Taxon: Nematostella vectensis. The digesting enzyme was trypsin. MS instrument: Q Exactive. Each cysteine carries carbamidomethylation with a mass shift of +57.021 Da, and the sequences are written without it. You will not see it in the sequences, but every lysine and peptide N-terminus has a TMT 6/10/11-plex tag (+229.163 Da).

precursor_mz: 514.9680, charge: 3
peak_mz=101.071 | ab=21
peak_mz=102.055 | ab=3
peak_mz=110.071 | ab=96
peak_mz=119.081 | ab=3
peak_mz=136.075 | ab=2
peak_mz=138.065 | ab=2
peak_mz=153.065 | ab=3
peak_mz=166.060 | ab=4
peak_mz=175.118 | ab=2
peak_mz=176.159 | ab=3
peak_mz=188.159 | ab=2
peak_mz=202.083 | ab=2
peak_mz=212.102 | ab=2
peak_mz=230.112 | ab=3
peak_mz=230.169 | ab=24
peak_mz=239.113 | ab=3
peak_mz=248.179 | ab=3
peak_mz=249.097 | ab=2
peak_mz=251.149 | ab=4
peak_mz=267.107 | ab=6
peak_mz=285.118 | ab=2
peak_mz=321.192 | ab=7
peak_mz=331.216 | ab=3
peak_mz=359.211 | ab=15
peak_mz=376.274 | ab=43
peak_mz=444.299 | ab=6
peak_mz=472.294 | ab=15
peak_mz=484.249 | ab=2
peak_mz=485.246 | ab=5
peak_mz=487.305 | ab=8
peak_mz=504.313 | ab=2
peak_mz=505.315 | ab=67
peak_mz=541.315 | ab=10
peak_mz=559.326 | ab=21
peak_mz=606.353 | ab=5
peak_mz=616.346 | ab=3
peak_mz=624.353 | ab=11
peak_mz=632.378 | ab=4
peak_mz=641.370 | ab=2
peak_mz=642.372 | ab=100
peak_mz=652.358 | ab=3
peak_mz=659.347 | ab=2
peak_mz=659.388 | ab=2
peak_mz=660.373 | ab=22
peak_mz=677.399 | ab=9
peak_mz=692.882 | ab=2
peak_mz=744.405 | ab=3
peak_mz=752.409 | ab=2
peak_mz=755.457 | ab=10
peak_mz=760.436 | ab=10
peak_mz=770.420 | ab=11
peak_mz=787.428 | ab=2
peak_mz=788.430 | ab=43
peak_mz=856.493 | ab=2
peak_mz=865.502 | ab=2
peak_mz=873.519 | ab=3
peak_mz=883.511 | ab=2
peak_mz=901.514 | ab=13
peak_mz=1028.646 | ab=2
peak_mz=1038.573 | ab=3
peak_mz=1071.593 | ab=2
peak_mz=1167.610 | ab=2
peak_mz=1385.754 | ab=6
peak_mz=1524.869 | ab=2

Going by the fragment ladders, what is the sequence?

The 3+ precursor at m/z 514.9680 corresponds to a neutral mass of 1541.882 Da.

Stepping through the y ions from the C-terminus, beginning from water plus a proton (19.018):
y1 376.274: +357.256 = K(+229.16)
y2 505.315: +129.041 = E
y3 642.372: +137.057 = H
y4 755.457: +113.085 = L/I
y5 883.511: +128.054 = Q
y7 1071.593: +188.082 = a gap consistent with S + T
Difference between MH+ and the last y ion: 471.30 = a gap consistent with E + L/I, after taking off the terminal +229.16

b ladder as read from the N-terminus, with a proton (1.007) as the base:
b1 359.211: +358.204 = E with the terminal +229.16
b2 472.294: +113.083 = L/I
b3 559.326: +87.032 = S
b4 660.373: +101.047 = T
b5 788.430: +128.057 = Q
b6 901.514: +113.084 = L/I
b7 1038.573: +137.059 = H
b8 1167.610: +129.037 = E
From: last b ion; to: whole peptide (MH+ - H2O); difference: 357.27 = K(+229.16)

With a calculated mass of 1541.882 Da, EISTQIHEK is the matched peptide. The mass differences alone cannot distinguish L from I.

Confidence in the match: very strong, 99%
Marked peaks: [(101.071, "immonium Q"), (102.055, "immonium E"), (110.071, "immonium H"), (212.102, "int. TQ-18"), (230.112, "int. TQ"), (230.169, "tag ion"), (239.113, "int. HE-28"), (249.097, "int. HE-18"), (251.149, "int. IH"), (267.107, "int. HE"), (331.216, "a1"), (359.211, "b1"), (376.274, "y1"), (444.299, "a2"), (472.294, "b2"), (487.305, "y2-18"), (505.315, "y2"), (541.315, "b3-18"), (559.326, "b3"), (632.378, "a4"), (642.372, "y3"), (660.373, "b4"), (755.457, "y4"), (760.436, "a5"), (770.420, "b5-18"), (788.430, "b5"), (865.502, "y5-18"), (873.519, "a6"), (883.511, "y5"), (901.514, "b6"), (1038.573, "b7"), (1071.593, "y7"), (1167.610, "b8")]